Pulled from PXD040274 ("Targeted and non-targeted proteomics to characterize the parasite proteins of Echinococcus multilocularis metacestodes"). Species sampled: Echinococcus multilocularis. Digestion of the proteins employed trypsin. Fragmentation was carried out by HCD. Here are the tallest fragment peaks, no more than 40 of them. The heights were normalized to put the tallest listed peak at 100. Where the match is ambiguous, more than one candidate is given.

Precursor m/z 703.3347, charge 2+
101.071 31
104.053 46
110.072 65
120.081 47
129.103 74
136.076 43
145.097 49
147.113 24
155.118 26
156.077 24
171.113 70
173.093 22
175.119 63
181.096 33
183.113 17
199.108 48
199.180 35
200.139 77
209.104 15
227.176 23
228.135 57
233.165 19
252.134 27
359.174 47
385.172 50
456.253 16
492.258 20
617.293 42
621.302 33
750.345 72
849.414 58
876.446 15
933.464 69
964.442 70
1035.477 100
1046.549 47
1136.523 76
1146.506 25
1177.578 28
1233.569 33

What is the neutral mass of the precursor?
Multiplying (m/z − 1.00728) by 2 gives a neutral mass of 1404.655 Da.

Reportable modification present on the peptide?
No, nothing to report.

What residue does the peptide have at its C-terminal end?
Arginine, written R.

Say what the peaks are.
175.119 [y1 +R] | 492.258 [y4 +LCT] | 621.302 [y5 +E] | 750.345 [y6 +E] | 849.414 [y7 +V] | 964.442 [y8 +D] | 1035.477 [y9 +A] | 1136.523 [y10 +T] | 1233.569 [y11 +P] | 617.293 [y11++] | 173.093 [b2 +TA] | 252.134 [b3-H2O] | 145.097 [a2] | 385.172 [int PTAD]

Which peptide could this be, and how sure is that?
TAPTADVEELCTR
ID confidence: 0.99

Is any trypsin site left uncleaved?
No missed cleavages.